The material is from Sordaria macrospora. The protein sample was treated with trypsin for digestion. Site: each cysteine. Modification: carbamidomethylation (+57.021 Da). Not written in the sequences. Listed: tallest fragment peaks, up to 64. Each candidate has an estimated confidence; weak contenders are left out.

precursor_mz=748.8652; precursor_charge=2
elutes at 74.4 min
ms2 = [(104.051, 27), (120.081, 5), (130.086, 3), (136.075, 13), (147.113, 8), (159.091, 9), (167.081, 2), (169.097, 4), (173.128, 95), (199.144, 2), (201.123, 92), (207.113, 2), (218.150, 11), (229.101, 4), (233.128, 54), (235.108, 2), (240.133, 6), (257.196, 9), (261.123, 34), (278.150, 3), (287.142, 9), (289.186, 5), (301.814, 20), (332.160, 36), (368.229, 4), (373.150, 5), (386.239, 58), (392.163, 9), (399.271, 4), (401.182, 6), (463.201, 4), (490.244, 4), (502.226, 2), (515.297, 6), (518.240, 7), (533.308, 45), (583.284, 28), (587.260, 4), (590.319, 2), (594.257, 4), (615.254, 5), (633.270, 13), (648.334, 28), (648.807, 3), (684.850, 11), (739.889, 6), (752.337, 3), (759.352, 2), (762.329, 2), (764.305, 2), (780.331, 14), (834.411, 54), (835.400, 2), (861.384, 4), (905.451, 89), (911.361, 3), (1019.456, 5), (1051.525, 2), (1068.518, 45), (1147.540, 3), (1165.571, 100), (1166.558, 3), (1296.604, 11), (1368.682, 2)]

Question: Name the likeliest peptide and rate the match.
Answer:
- SIMPYAWDFPAAK	0.99

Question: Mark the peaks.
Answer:
- imm. M, 104.051
- imm. F, 120.081
- y1-NH3, 130.086
- imm. Y, 136.075
- y1, 147.113
- imm. W, 159.091
- int(PA), 169.097
- a2, 173.128
- b2, 201.123
- int(YA-CO), 207.113
- y2, 218.150
- int(MP), 229.101
- int(PY-CO), 233.128
- int(YA), 235.108
- int(PAA), 240.133
- int(PY), 261.123
- y3, 289.186
- b3, 332.160
- y4-H2O, 368.229
- int(AWD), 373.150
- y4, 386.239
- int(MPY), 392.163
- int(MPYA), 463.201
- int(PYAW), 518.240
- y5, 533.308
- y10 2+, 583.284
- int(PYAWD), 633.270
- y6, 648.334
- y11 2+, 648.807
- int(PYAWDF), 780.331
- y7, 834.411
- y8, 905.451
- y9, 1068.518
- y10, 1165.571
- y11, 1296.604

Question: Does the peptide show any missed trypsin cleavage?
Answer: It has none.

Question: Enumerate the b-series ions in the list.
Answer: b2 and b3.